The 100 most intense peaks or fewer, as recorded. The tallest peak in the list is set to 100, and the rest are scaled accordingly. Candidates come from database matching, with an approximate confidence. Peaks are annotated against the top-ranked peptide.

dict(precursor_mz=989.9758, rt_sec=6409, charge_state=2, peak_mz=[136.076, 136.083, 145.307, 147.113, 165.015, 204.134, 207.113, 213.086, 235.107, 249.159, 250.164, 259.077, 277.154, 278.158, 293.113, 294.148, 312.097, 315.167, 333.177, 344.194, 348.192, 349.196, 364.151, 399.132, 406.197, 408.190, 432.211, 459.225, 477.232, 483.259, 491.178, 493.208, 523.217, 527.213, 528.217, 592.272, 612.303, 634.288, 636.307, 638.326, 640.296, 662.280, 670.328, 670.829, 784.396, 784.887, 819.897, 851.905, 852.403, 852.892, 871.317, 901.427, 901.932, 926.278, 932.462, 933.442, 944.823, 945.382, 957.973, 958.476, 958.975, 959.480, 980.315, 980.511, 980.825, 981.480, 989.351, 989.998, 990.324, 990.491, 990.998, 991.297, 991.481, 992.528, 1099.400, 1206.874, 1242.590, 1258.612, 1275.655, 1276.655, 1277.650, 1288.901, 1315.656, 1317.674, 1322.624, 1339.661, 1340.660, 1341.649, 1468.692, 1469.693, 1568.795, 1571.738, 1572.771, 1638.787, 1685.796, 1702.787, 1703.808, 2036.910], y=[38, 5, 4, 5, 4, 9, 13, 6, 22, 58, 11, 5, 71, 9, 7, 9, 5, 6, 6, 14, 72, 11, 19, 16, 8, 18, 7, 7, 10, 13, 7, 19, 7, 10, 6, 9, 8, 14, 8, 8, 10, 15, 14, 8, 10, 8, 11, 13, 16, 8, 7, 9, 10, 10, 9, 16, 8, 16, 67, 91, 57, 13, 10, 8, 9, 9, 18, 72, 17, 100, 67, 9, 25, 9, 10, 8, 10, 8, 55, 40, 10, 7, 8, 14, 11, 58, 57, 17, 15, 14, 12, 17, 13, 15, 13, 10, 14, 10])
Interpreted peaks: imm. Y 136.08; y1 147.11; YA-CO internal 207.11; YA internal 235.11; a2 249.16; a2 isotope 250.16; b2 277.15; b2 isotope 278.16; YE internal 293.11; y2 294.15; y3-CH4SO 344.19; b3 348.19; b3 isotope 349.20; AYE internal 364.15; y3 408.19; y4 523.22; YAYE internal 527.21; YAYE internal isotope 528.22; a5 612.30; y5 636.31; y12-CH4SO^2+ 638.33; b5 640.30; y12^2+ 670.33; y12^2+ isotope 670.83; y15-CH4SO^2+ 819.90; y15^2+ 851.91; y15^2+ isotope 852.40; y16-CH4SO^2+ 901.43; y16-CH4SO^2+ isotope 901.93; y16^2+ 933.44; b8 945.38; p-CH4SO^2+ 957.97; p-CH4SO^2+ isotope 958.48; p-CH4SO^2+ 2nd isotope 958.98; p-CH4SO^2+ 3rd isotope 959.48; p-NH3^2+ 981.48; y11 1242.59; y12-CH4SO 1275.66; y12-CH4SO isotope 1276.66; y12-CH4SO 2nd isotope 1277.65; y12-NH3 1322.62; y12 1339.66; y12 isotope 1340.66; y13 1468.69; y13 isotope 1469.69; b14 1571.74; y15-CH4SO 1638.79; b15 1685.80; y15 1702.79
Ranked matches:
1) LYAYEPADTALLLDNM[+15.9949]K + a sodium ion in place of a proton (+21.982 Da) (site open), probability 90%
Protein: Anterior gradient protein 2 homolog (AGR2, O95994)
Residues: 149-165
Protein's organism: Homo sapiens
Precursor neutral mass: 1977.937 Da

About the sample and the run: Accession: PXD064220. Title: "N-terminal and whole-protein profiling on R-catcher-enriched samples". Source organism: Homo sapiens. Sample details: material: cell line lysate, R-catcher-enriched proteins; treatment: R-catcher pull-down (N-terminal arginylation binder); extract: whole-protein tryptic digest, high-pH RPLC fractionated; fraction: high-pH fraction 09. Digestion protease: trypsin. MS/MS on Q Exactive, fragmentation by HCD.